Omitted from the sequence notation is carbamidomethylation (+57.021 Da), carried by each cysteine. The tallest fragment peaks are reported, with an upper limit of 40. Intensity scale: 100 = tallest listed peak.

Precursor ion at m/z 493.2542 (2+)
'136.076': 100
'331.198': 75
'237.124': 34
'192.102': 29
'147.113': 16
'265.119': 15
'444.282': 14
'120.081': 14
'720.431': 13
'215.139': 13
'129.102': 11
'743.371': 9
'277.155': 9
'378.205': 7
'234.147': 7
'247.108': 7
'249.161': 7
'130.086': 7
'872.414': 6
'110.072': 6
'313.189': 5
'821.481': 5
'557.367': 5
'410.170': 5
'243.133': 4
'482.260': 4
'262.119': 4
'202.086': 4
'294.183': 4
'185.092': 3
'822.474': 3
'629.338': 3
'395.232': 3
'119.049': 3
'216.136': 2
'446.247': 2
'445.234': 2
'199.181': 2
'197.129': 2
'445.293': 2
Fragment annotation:
ion	m/z
imm. F	120.081
y1-H2O+	129.102
y1-NH3+	130.086
y1+	147.113
a2+	215.139
b2+	243.133
y2-NH3+	277.155
y2+	294.183
y3-NH3+	378.205
y3+	395.232
y4+	482.260
y5+	629.338
y6+	743.371
y7+	872.414
Matches: {"LENFSTFK": "99%"}
Mods: none; Chemical formula: C46H68N10O14; Precursor mass error: +2.2 ppm; Bonds covered: 7 of 7; Residues the ladder does not order: none

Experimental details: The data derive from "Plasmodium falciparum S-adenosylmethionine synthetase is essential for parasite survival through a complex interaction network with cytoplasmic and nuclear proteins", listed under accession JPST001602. Experimental condition: organism: Plasmodium falciparum; strain: NF54; extract: streptavidin pull-down of biotinylated proteins; method: nanoLC-MS/MS Orbitrap Exploris 480 DDA positive mode. The digest was prepared with trypsin. Fragmentation method: HCD.